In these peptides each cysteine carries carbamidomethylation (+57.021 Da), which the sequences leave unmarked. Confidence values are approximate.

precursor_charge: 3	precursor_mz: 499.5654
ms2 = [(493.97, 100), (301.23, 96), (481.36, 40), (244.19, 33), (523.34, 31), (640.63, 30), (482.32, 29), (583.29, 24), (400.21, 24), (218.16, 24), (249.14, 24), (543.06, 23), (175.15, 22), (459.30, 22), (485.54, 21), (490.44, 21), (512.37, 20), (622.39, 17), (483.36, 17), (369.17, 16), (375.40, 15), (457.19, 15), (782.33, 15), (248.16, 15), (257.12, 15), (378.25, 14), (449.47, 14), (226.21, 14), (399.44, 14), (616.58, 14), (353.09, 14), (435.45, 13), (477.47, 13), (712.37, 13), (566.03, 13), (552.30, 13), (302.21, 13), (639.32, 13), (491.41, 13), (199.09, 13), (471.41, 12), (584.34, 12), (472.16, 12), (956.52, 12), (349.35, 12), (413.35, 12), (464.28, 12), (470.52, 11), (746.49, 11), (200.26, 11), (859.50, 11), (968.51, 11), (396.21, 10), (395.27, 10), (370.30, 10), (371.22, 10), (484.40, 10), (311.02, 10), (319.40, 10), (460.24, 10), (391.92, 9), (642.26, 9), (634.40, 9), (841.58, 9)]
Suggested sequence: QHFKDEEAYMAK
Reliability: secure
Modifications: none
Formula: C66H97N17O21S
Bonds covered: 9 of 11
Measured neutral mass: 1495.674 Da
Annotated peaks:
218.16  y(2)
248.16  b(2)-H2O
249.14  b(2)-NH3
349.35  y(3)
395.27  b(3)-H2O
396.21  b(3)-NH3
413.35  b(3)
512.37  y(4)
523.34  b(4)-H2O
543.06  y(9)^2+
583.29  y(5)
584.34  y(5) 13C
616.58  y(10)^2+
639.32  b(5)-NH3
640.63  b(10)^2+
712.37  y(6)
841.58  y(7)
956.52  y(8)

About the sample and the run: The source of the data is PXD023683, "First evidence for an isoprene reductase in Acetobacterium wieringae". Sample details: organism: enrichment culture (Acetobacterium wieringae and Comamonas sp.); material: cells; medium: H2/bicarbonate minimal medium; treatment: isoprene; time: 10 days. Cleavage enzyme: trypsin. Measured on Orbitrap Fusion Lumos (HCD). The fragment scans are low resolution (about ±0.5 m/z).